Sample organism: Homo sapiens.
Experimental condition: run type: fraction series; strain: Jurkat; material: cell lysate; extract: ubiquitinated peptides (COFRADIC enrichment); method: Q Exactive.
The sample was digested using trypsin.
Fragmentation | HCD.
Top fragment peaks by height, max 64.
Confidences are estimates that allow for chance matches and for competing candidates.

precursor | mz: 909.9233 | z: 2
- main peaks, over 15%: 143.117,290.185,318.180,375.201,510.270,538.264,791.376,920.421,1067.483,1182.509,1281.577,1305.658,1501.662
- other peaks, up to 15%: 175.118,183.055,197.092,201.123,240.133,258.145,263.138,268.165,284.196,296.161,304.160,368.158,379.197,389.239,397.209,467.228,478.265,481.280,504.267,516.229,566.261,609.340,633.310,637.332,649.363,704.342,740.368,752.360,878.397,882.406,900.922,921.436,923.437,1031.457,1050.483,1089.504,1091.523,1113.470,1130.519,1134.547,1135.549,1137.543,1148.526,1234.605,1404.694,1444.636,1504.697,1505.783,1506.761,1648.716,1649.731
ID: K(+42.01)FGYVDFESAEDLEK
Confidence: 85%
Also possible: (+42.01)-KFGYVDFESAEDLEK [10%]
The site of the modification is ambiguous.
Share of listed intensity explained: 74% | Bonds covered: 12 of 14 | From protein: Nucleolin (NCL, P19338) | Position in protein: 348-362
Assignments under the best match:
- 389.239: y3
- 504.267: y4
- 633.310: y5
- 704.342: y6
- 791.376: y7
- 920.421: y8
- 1067.483: y9
- 1182.509: y10
- 1281.577: y11
- 1444.636: y12
- 1501.662: y13
- 1648.716: y14
- 318.180: b2
- 375.201: b3
- 538.264: b4
- 637.332: b5
- 752.360: b6
- 258.145: y2-H2O
- 882.406: b7-NH3
- 143.117: a1
- 290.185: a2
- 510.270: a4
- 609.340: a5
- 900.922: prec-H2O++
- 263.138: int YV
- 368.158: int FGY
- 467.228: int FGYV
- 1649.731: y14 iso1